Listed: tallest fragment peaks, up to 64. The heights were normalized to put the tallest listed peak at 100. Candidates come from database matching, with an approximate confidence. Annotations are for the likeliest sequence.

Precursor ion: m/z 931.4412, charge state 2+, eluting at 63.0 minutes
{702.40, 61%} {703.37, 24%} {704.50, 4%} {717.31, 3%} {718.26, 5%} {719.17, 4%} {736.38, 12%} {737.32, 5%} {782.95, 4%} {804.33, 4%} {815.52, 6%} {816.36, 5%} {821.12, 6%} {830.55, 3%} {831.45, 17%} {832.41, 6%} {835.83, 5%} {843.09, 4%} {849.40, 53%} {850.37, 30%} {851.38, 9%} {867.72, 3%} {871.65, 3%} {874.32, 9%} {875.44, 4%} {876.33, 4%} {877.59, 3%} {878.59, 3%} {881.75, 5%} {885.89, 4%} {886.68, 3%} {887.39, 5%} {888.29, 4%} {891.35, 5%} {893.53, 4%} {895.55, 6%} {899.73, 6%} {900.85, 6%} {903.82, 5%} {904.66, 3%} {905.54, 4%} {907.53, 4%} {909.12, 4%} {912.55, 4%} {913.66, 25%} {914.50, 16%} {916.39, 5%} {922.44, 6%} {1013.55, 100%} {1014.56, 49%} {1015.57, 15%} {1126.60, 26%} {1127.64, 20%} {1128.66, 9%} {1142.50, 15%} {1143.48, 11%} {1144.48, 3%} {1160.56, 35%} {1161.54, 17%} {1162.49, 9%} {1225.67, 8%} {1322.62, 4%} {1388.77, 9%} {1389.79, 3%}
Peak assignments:
- y6, 702.40
- y7, 815.52
- y9, 1013.55
- y10, 1126.60
- y11, 1225.67
- y12, 1388.77
- b7, 736.38
- b8, 849.40
- b11, 1160.56
- b7-H2O, 718.26
- b8-H2O, 831.45
- b11-H2O, 1142.50
- y6 isotope, 703.37
- b7 isotope, 737.32
- b8-H2O isotope, 832.41
- b8 isotope, 850.37
- y9 isotope, 1014.56
- y10 isotope, 1127.64
- b11-H2O isotope, 1143.48
- b11 isotope, 1161.54
- y12 isotope, 1389.79
Peptide: DGDSVM(diox)VLPTIPEEEAK, 90%
Elemental formula: C78H128N18O32S; Theoretical neutral mass: 1860.8663 Da; Precursor error: +0.8 ppm; Share of listed intensity explained: 68%; Bonds covered: 6 of 16; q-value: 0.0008; Source protein: Peroxiredoxin-6 (PRDX6, P30041); Protein's organism: Homo sapiens; Measured neutral mass: 1860.868 Da; Stretches of unproven order: D1-V5, P9-T10, P12-K17

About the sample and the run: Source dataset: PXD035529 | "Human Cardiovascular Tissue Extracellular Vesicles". Conditions of this sample: organism: Homo sapiens; material: carotid artery tissue extracellular vesicles. Proteolysis was carried out with trypsin. Run on Orbitrap Fusion Lumos, fragmented with CID. Low-resolution MS/MS; allow 0.5 m/z on fragment masses.